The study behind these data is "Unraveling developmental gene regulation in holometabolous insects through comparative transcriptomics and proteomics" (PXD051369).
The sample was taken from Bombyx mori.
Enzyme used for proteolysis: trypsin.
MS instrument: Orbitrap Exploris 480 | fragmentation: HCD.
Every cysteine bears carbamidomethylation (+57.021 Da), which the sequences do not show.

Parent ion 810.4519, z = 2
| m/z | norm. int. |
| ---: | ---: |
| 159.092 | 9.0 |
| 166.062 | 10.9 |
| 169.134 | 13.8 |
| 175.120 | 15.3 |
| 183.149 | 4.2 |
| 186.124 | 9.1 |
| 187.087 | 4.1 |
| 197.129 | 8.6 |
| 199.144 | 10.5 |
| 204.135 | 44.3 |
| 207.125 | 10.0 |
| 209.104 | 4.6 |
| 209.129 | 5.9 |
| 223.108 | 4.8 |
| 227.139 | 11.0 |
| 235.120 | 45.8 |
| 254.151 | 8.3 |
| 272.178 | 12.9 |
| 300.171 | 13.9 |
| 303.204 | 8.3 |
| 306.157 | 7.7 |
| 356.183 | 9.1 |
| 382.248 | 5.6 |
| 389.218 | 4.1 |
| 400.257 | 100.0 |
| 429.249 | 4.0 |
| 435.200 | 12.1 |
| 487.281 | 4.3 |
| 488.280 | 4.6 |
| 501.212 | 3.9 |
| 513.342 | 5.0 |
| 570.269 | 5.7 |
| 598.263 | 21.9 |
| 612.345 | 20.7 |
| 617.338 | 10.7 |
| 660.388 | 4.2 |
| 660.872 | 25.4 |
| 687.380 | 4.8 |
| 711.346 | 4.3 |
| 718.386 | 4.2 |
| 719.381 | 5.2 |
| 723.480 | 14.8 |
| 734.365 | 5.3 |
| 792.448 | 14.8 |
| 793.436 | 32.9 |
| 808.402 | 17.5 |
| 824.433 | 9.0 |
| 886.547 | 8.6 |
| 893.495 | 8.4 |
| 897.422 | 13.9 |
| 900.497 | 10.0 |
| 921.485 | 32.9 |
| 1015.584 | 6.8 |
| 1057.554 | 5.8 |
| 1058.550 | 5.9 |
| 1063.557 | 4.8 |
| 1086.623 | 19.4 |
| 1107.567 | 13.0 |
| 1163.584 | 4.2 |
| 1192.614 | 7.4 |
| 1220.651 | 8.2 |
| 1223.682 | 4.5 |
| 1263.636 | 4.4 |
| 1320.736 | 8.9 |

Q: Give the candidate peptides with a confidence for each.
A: IWPHAEYPLIPVGK (99%)

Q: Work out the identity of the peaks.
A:
m/z 204.135: y2
m/z 303.204: y3
m/z 400.257: y4
m/z 513.342: y5
m/z 723.480: y7
m/z 886.547: y8
m/z 1015.584: y9
m/z 1086.623: y10
m/z 1223.682: y11
m/z 612.345: y11++
m/z 1320.736: y12
m/z 660.872: y12++
m/z 300.171: b2
m/z 734.365: b6
m/z 897.422: b7
m/z 1107.567: b9
m/z 1220.651: b10
m/z 186.124: y2-H2O
m/z 382.248: y4-H2O
m/z 272.178: a2
m/z 169.134: int. PV-CO
m/z 197.129: int. PV
m/z 207.125: int. PH-CO
m/z 209.104: int. HA
m/z 235.120: int. PH
m/z 254.151: int. PVG
m/z 306.157: int. PHA
m/z 435.200: int. PHAE
m/z 501.212: int. HAEY
m/z 598.263: int. PHAEY
m/z 159.092: imm(W)

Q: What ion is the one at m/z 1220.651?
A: The m/z 1220.651 peak is b10, meaning the first 10 residues (IWPHAEYPLI), charge 1+.

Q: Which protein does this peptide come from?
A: Catalase (CAT, Q68AP5), residues 300 to 313; number of other genes with the same peptide: 1.

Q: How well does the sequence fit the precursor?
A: The error is +1.3 ppm relative to the theoretical m/z of 810.4509.

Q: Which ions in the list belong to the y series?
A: y2, y3, y4, y5, y7, y8, y9, y10, y11 and y12.